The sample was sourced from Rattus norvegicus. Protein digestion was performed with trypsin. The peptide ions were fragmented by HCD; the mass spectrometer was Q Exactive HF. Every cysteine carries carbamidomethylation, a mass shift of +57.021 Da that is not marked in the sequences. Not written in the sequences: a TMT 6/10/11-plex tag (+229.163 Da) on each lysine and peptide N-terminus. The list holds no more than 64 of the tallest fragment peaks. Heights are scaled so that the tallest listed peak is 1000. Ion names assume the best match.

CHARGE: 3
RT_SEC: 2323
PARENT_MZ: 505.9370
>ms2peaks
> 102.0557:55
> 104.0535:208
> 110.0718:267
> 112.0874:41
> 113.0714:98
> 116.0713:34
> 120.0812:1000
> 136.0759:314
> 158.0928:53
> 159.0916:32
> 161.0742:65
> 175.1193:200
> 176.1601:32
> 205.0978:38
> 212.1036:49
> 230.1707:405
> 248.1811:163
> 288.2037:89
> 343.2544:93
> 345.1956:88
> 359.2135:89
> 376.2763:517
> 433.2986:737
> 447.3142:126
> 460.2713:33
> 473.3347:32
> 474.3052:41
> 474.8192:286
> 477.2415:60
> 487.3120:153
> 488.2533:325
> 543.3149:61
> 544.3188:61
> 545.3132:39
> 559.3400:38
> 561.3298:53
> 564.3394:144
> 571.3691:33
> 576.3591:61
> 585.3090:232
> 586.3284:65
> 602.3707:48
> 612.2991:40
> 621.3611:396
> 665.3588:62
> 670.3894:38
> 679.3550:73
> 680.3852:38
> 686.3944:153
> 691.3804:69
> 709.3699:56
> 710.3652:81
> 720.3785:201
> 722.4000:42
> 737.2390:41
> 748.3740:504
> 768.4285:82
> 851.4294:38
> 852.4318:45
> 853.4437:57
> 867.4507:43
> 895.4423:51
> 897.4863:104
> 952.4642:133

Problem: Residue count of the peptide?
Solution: It has 9 residues.

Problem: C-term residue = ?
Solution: K, that is, lysine.

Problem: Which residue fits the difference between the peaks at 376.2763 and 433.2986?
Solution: A gap of 57.0223 fits glycine (G), residue mass 57.0215.

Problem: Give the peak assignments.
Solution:
- y(1), 376.2763
- y(2), 433.2986
- y(3), 564.3394
- y(4), 621.3611
- y(5), 768.4285
- b(1), 359.2135
- b(2), 488.2533
- b(3), 585.3090
- b(4), 748.3740
- b(5), 895.4423
- b(6), 952.4642
- a(4), 720.3785
- a(5), 867.4507
- FG internal, 205.0978
- Imm-E, 102.0557
- Imm-M, 104.0535
- Imm-F, 120.0812
- Imm-Y, 136.0759
- intact tag, 230.1707

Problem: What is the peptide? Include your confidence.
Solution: EEPYFGMGK [high, 99%]